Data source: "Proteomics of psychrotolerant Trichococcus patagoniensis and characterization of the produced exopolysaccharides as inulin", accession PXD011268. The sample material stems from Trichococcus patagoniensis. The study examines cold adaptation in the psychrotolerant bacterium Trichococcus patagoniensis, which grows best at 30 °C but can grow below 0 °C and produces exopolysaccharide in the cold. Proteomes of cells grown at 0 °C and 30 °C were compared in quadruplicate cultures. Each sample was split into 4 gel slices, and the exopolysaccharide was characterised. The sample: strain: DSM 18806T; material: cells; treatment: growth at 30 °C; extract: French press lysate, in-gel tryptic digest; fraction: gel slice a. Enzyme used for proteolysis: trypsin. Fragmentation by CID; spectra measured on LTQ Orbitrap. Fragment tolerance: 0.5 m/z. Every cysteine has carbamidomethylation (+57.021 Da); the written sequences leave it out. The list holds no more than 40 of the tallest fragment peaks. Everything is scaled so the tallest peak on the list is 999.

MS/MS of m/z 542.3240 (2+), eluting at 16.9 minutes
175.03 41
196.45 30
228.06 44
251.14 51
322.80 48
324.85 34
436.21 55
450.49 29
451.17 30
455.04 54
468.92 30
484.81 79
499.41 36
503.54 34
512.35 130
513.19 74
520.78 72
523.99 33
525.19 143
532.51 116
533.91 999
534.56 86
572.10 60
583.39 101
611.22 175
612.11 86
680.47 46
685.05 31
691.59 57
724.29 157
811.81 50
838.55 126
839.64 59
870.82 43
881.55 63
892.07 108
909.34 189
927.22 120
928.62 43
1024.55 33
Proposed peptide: RGANIVLNAR, probability 0.99
Modified residues: none
Molecular formula: C45H82N18O13
Monoisotopic mass: 1082.6309 Da
Precursor mass error: +2.4 ppm
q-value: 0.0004
Protein match: 3-oxoacyl-[acyl-carrier-protein] reductase (C8U37_10975, A0A2T5IKF3)
Residues: 28-37
Species: Trichococcus patagoniensis
Ion assignments: y1 (175.03) | y2-H2O (228.06) | b5 (512.35) | y5 (572.10) | b6 (611.22) | b6 13C (612.11) | b7 (724.29) | b8 (838.55) | b8 13C (839.64) | b9 (909.34) | y9 (927.22)